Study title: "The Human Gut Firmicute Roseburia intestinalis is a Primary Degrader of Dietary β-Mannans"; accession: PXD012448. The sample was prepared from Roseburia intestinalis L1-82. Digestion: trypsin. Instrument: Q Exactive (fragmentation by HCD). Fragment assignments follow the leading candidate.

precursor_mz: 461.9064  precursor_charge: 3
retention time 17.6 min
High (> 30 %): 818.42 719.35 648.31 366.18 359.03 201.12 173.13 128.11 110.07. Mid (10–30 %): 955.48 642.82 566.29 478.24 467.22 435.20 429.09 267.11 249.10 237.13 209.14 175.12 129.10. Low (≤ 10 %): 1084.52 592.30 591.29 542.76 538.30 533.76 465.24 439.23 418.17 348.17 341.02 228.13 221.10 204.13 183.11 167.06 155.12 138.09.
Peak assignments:
| m/z | ion |
|---|---|
| 175.12 | y1 +R |
| 435.20 | y3 +ME |
| 591.29 | y5 +GV |
| 648.31 | y6 +G |
| 719.35 | y7 +A |
| 818.42 | y8 +V |
| 955.48 | y9 +H |
| 478.24 | y9(2+) |
| 1084.52 | y10 +E |
| 542.76 | y10(2+) |
| 592.30 | y11(2+) +V |
| 642.82 | y12(2+) +T |
| 201.12 | b2 +VT |
| 566.29 | b5 +VEH |
| 418.17 | y3-17 |
| 533.76 | y10-18(2+) |
| 183.11 | b2-18 |
| 173.13 | a2 |
| 538.30 | a5 |
| 209.14 | HV-28 internal |
| 228.13 | VAG internal |
| 237.13 | HV internal |
| 249.10 | EH-18 internal |
| 267.11 | EH internal |
| 348.17 | VEH-18 internal |
| 366.18 | VEH internal |
| 465.24 | VEHV internal |
| 467.22 | TVEH internal |
| 110.07 | immonium H |
First choice: VTVEHVAGGVMER
Confidence in the match: 99%
Elemental formula: C58H98N18O19S
Calculated mass: 1382.6976 Da
Share of listed intensity explained: 78%
Backbone bonds with an ion: 10 of 12
Protein's organism: Roseburia intestinalis